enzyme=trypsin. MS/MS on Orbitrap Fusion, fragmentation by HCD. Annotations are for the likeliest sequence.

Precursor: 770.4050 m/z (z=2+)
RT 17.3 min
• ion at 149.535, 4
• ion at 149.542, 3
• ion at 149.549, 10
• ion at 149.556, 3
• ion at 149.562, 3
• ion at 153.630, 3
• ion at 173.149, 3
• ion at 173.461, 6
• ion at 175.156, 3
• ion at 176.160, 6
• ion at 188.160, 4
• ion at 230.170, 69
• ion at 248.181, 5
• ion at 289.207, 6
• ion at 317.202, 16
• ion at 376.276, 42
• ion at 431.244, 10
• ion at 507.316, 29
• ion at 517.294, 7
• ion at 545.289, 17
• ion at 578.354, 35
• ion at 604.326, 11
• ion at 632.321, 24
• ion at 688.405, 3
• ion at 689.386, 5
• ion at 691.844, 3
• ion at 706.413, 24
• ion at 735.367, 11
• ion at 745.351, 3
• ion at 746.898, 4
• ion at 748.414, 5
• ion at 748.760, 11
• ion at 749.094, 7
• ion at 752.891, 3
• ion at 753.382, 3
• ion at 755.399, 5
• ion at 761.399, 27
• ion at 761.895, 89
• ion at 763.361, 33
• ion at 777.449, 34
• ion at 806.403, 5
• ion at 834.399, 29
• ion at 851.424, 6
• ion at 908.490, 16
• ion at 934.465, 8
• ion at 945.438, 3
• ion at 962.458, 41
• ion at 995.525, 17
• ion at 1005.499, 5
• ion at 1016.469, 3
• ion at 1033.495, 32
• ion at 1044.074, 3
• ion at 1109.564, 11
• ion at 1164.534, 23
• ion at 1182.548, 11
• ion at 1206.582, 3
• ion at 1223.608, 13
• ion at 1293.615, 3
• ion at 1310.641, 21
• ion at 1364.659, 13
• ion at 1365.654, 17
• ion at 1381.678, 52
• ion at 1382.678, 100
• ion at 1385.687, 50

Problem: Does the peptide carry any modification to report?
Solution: Yes. The peptide carries the following: a TMT 6/10/11-plex tag on the N-terminus and a TMT 6/10/11-plex tag on K10.

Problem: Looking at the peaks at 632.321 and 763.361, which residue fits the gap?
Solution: The step is 131.040; methionine (M) has residue mass 131.040 and matches it.

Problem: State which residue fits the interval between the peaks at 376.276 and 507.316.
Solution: For a gap of 131.040, the match is methionine (M), with residue mass 131.040.

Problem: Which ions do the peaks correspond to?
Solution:
376.276  y1
507.316  y2
578.354  y3
706.413  y4
777.449  y5
908.490  y6
995.525  y7
1109.564  y8
1223.608  y9
317.202  b1
431.244  b2
545.289  b3
632.321  b4
763.361  b5
834.399  b6
962.458  b7
1033.495  b8
1164.534  b9
688.405  y4-H2O
689.386  y4-NH3
1206.582  y9-NH3
745.351  b5-H2O
945.438  b7-NH3
1016.469  b8-NH3
289.207  a1
517.294  a3
604.326  a4
735.367  a5
806.403  a6
934.465  a7
1005.499  a8
761.399  parent-H2O 2+
761.895  parent-NH3 2+
230.170  intact tag

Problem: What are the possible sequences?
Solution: [TMT6plex]-SNNSMAQAMK[TMT6plex] (0.99)

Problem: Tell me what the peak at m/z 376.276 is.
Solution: The annotation at m/z 376.276 is y1, which stands for the last residue (K), charge 1+.

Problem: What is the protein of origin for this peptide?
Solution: Charged multivesicular body protein 2a (CHMP2A, O43633), residues 95 to 104.